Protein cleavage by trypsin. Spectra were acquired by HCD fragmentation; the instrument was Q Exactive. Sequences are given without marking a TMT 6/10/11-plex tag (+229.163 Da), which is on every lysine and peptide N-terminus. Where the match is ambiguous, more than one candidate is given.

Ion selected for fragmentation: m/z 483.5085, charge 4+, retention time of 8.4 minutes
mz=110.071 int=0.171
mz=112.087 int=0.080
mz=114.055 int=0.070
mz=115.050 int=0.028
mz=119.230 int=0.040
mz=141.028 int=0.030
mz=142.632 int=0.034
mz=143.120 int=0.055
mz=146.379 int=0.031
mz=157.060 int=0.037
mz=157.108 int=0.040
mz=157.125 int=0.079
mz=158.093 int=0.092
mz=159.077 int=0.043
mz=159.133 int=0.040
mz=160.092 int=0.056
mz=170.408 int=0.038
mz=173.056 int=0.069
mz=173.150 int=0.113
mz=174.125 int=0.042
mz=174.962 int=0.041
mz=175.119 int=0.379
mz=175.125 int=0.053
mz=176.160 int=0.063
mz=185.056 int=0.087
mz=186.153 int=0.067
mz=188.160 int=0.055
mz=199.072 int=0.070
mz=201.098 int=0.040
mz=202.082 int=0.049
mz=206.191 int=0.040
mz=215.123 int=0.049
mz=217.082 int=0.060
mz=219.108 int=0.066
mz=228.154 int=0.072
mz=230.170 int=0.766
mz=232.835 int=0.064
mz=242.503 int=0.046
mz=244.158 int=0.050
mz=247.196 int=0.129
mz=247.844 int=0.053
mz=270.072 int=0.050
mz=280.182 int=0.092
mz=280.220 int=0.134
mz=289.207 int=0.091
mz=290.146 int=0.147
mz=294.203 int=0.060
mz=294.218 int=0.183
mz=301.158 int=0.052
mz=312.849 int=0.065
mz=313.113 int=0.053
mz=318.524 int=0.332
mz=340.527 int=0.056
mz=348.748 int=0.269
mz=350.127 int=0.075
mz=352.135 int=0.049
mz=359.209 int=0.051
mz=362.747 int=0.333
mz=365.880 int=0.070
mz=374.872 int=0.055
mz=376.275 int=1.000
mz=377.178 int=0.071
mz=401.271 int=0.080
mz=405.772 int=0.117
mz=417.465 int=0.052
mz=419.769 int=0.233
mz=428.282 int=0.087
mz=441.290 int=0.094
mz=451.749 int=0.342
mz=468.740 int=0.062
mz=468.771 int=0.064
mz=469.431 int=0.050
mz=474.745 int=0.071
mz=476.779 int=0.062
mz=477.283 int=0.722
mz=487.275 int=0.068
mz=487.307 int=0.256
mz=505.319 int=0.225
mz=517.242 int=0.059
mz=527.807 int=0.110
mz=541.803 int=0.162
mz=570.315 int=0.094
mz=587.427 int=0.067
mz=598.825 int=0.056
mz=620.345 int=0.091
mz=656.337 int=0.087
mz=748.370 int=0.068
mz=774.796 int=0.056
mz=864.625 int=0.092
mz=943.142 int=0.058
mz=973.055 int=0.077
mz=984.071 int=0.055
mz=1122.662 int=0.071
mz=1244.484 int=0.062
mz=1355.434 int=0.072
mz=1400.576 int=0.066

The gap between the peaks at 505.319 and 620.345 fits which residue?
Spacing 115.026 -> aspartate (D), residue mass 115.027.

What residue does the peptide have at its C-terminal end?
K (lysine).

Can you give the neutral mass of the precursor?
The expression (m/z − 1.00728) × 4 evaluates to 1930.005 Da.

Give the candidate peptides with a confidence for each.
KHNDEGGDDEK
Match confidence: 0.99

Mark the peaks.
110.071 (Imm-H) | 230.170 (intact tag) | 244.158 (y2-H2O++) | 280.182 (b3+++) | 294.218 (b1++) | 318.524 (b4+++) | 362.747 (b2++) | 376.275 (y1) | 419.769 (b3++) | 468.771 (b4-NH3++) | 477.283 (b4++) | 487.307 (y2-H2O) | 505.319 (y2) | 541.803 (b5++) | 570.315 (b6++) | 587.427 (b1) | 598.825 (b7++) | 620.345 (y3) | 656.337 (b8++)